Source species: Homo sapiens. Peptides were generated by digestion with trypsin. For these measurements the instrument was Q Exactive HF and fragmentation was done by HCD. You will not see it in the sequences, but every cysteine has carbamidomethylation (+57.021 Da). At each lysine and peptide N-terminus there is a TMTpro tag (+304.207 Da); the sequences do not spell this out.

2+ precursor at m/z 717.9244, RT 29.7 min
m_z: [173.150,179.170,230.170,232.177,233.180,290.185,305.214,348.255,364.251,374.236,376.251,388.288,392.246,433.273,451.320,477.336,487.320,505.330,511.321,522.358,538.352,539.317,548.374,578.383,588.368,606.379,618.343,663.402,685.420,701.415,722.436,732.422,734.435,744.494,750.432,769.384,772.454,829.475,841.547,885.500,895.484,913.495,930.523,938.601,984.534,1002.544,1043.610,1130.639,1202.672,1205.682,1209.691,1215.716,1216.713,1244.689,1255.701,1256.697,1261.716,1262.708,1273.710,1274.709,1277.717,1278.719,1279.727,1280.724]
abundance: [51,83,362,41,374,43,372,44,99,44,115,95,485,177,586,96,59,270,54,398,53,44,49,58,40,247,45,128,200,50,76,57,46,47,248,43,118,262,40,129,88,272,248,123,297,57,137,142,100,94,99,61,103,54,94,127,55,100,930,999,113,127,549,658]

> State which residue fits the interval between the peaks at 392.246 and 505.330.
A difference of 113.084 is observed; it matches leucine or isoleucine (L/I), residue mass 113.084.

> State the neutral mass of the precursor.
1433.834 Da, where the mass equals 2 times (m/z − 1.00728).

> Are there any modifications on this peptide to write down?
Negative.

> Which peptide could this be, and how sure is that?
SLTGSYAK
Confidence in the match: firm, 99%

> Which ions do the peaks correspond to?
whole tag (305.21), a(1) (364.25), b(1) (392.25), y(1) (451.32), a(2) (477.34), b(2)-H2O (487.32), b(2) (505.33), y(2) (522.36), a(3) (578.38), b(3)-H2O (588.37), b(3) (606.38), b(4) (663.40), y(3) (685.42), a(5) (722.44), b(5)-H2O (732.42), b(5) (750.43), y(4) (772.45), y(5) (829.48), a(6) (885.50), b(6)-H2O (895.48), b(6) (913.50), y(6) (930.52), b(7) (984.53), y(7) (1043.61)

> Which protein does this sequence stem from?
Centriolar coiled-coil protein of 110 kDa (CCP110, O43303), residues 356 to 363.

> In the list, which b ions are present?
b1, b2, b3, b4, b5, b6 and b7.

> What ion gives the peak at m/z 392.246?
That peak, m/z 392.246, is b(1): the first residue (S), charge 1+.